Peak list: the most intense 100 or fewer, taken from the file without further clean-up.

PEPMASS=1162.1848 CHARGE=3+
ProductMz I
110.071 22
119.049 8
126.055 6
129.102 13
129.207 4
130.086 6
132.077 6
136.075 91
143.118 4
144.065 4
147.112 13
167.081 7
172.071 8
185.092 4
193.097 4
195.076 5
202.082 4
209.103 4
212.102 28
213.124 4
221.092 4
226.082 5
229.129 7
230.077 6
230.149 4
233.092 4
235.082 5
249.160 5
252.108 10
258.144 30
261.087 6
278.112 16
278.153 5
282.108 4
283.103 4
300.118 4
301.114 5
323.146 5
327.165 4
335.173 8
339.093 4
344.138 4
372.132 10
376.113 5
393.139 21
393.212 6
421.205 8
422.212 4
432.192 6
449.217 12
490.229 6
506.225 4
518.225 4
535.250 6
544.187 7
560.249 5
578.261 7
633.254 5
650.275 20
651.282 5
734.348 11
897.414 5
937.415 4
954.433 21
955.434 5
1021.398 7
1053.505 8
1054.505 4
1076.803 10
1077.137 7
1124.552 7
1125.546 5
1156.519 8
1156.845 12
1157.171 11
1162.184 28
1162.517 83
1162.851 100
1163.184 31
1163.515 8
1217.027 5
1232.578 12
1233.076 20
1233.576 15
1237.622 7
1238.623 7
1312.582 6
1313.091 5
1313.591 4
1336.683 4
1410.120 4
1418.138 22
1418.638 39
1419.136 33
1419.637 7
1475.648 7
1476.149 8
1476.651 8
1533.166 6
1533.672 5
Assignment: SGIYNDPNC[Carbamidomethyl]PSDEDYVNHAVLAVGYGVENGMK (99%)
Monoisotopic mass: 3483.5347 Da
Precursor mass error: -0.6 ppm
Matched intensity: 88%
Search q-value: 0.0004
Measured neutral mass: 3483.533 Da
Annotation: y1 147.11, y2 278.15, y3 335.17, y4 449.22, y5 578.26, y7 734.35, y8 897.41, y9 954.43, y10 1053.51, y11 1124.55, y12 1237.62, y13 1336.68, y23++ 1232.58, y24++ 1312.58, y26++ 1418.14, y27++ 1475.65, b3 258.14, b4 421.21, b5 535.25, b6 650.28, b9 1021.40, y1-H2O 129.10, y1-NH3 130.09, y4-NH3 432.19, y5-H2O 560.25, y9-NH3 937.42, b5-NH3 518.23, b6-NH3 633.25, a3 230.15, a4 393.21, precursor-NH3+++ 1156.52, precursor+++ 1162.18, PS-H2O internal 167.08, NG internal 172.07, PS internal 185.09, GY-CO internal 193.10, ND-CO internal 202.08, HA internal 209.10, PN internal 212.10, GY internal 221.09, ND internal 230.08, NH internal 252.11, YN internal 278.11, PSD-H2O internal 282.11, ENG-H2O internal 283.10, PSD internal 300.12, ENG internal 301.11, NHA internal 323.15, PNC[Carbamidomethyl] internal 372.13, YND internal 393.14, VNHA internal 422.21, IYND internal 506.23, PSDED internal 544.19, immonium H 110.07, immonium Y 136.08, b6 isotope 651.28, y9 isotope 955.43, y10 isotope 1054.51, y11 isotope 1125.55, precursor-NH3+++ isotope 1156.85, precursor-NH3+++ 2nd isotope 1157.17, precursor+++ isotope 1162.52, precursor+++ 2nd isotope 1162.85, precursor+++ 3rd isotope 1163.18, y23++ isotope 1233.08, y23++ 2nd isotope 1233.58, y12 isotope 1238.62, y24++ isotope 1313.09, y24++ 2nd isotope 1313.59, y26++ isotope 1418.64, y26++ 2nd isotope 1419.14, y26++ 3rd isotope 1419.64, y27++ isotope 1476.15, y27++ 2nd isotope 1476.65

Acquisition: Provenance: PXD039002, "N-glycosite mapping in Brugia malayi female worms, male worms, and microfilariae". Sample origin: Brugia malayi. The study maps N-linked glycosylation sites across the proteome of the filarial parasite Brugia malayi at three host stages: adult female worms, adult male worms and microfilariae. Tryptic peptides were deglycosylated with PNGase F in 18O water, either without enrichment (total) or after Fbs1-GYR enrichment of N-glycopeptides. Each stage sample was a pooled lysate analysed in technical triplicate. Enzyme used for proteolysis: trypsin. The instrument was Q Exactive, and the fragmentation method was HCD.